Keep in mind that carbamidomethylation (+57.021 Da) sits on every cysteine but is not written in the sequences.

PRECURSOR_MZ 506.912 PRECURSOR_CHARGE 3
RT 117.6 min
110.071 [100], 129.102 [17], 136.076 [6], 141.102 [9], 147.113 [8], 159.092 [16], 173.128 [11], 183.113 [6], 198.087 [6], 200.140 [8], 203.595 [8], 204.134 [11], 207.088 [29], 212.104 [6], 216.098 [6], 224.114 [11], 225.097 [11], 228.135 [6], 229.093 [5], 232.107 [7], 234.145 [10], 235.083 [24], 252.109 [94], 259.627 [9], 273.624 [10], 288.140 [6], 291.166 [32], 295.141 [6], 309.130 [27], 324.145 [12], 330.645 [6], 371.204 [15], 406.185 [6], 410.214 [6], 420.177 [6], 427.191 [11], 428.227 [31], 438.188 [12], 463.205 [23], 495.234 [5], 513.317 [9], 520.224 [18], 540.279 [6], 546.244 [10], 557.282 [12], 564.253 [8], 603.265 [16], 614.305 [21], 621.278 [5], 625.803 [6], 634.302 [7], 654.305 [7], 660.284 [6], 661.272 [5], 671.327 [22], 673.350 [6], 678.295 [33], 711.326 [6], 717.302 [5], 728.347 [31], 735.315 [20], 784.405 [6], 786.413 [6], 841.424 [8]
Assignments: none made
ID: unknown
Measured neutral mass: 1517.714 Da

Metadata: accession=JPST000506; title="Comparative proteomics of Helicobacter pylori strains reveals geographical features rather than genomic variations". The proteins had been digested by trypsin.